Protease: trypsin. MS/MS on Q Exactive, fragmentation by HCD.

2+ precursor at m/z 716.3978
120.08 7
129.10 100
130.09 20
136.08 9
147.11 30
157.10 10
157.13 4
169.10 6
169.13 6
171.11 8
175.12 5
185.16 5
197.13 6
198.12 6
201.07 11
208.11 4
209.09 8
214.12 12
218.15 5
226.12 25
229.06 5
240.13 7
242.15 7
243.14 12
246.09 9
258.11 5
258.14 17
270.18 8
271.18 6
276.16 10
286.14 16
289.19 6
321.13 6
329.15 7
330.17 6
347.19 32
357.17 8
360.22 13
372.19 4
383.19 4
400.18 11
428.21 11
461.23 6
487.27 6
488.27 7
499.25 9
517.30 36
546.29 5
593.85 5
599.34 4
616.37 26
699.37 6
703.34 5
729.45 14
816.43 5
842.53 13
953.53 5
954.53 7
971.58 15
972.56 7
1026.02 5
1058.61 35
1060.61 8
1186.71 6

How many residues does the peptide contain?
Residue count: 13.

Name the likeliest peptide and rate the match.
* MNKSELIVGIAEK, 0.99

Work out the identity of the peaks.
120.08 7 none
129.10 100 y1-H2O
130.09 20 y1-NH3
136.08 9 none
147.11 30 y1
157.10 10 int. VG
157.13 4 none
169.10 6 none
169.13 6 none
171.11 8 int. GI
175.12 5 none
185.16 5 none
197.13 6 none
198.12 6 none
201.07 11 none
208.11 4 none
209.09 8 none
214.12 12 none
218.15 5 none
226.12 25 none
229.06 5 b2-NH3
240.13 7 none
242.15 7 int. GIA
243.14 12 int. NK
246.09 9 b2
258.11 5 none
258.14 17 y2-H2O
270.18 8 int. IVG
271.18 6 none
276.16 10 y2
286.14 16 none
289.19 6 none
321.13 6 none
329.15 7 none
330.17 6 y3-NH3
347.19 32 y3
357.17 8 none
360.22 13 none
372.19 4 none
383.19 4 none
400.18 11 none
428.21 11 none
461.23 6 none
487.27 6 none
488.27 7 none
499.25 9 none
517.30 36 y5
546.29 5 none
593.85 5 y11²⁺
599.34 4 y6-NH3
616.37 26 y6
699.37 6 none
703.34 5 b6
729.45 14 y7
816.43 5 b7
842.53 13 y8
953.53 5 none
954.53 7 none
971.58 15 y9
972.56 7 none
1026.02 5 none
1058.61 35 y10
1060.61 8 none
1186.71 6 y11

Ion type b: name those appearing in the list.
b2, b6 and b7.

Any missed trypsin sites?
The missed-cleavage count is 1, with no cut after K3.

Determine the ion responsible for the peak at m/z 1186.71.
Identity of m/z 1186.71: y11 - the last 11 residues (KSELIVGIAEK), charge 1+.

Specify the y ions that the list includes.
y1, y2, y3, y5, y6, y7, y8, y9, y10 and y11.